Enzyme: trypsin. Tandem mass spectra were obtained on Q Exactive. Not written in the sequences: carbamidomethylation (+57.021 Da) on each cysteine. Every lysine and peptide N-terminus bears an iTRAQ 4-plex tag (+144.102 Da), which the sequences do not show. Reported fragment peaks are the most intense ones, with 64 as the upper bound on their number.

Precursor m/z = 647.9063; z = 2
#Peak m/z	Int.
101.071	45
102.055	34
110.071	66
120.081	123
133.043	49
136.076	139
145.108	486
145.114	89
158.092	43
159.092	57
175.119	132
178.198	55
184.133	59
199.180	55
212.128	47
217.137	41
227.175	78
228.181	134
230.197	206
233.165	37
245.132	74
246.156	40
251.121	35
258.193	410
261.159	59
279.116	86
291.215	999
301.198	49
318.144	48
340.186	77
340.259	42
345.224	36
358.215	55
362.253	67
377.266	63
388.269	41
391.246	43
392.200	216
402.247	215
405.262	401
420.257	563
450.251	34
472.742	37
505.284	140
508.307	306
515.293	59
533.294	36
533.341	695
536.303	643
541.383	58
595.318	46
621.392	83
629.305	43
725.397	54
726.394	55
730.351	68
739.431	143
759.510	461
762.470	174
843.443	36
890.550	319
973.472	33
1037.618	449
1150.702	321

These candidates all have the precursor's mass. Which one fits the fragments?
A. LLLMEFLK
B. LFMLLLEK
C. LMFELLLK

B
b and y ions that find a matching peak: 3 for A, 10 for B and 5 for C.

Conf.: confident
Peak assignments:
- y1, 291.215
- y2, 420.257
- y3, 533.341
- y5, 759.510
- y6, 890.550
- y7, 1037.618
- b1, 258.193
- b2, 405.262
- b3, 536.303
- b5, 762.470
- y2-H2O, 402.247
- a1, 230.197
- a2, 377.266
- a3, 508.307
- int. LL-CO, 199.180
- int. ML-CO, 217.137
- int. LL, 227.175
- int. ML, 245.132
- int. FM-CO, 251.121
- int. FM, 279.116
- int. LLL, 340.259
- int. MLL, 358.215
- int. FML, 392.200
- int. FMLL, 505.284
- imm(E), 102.055
- imm(F), 120.081
- intact tag, 145.108